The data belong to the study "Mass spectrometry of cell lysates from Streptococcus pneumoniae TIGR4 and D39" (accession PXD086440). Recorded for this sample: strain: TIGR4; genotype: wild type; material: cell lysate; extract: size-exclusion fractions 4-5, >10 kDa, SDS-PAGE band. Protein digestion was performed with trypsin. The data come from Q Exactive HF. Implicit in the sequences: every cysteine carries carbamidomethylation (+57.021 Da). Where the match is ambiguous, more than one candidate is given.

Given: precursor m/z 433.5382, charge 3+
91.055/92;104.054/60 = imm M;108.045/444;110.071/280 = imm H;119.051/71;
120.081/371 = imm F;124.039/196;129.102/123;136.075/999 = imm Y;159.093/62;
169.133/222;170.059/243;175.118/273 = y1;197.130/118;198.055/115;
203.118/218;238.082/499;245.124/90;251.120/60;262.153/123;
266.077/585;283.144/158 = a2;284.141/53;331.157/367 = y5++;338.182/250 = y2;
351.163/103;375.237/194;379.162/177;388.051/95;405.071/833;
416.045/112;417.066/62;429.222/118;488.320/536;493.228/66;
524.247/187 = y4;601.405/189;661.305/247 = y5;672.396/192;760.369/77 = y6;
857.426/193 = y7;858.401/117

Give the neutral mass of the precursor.
Computed: 1297.593 Da. Method: (m/z − 1.00728) × 3.

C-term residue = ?
Arginine, symbol R.

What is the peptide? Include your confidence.
1) YFMPVHGEYR: secure, 99%

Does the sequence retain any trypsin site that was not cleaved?
Count: 0.

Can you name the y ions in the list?
y1, y2, y4, y5, y6 and y7.

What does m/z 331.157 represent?
The ion at m/z 331.157 is y5++, corresponding to the last 5 residues (HGEYR), charge 2+.

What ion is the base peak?
The ion imm Y accounts for m/z 136.075: the immonium ion of tyrosine.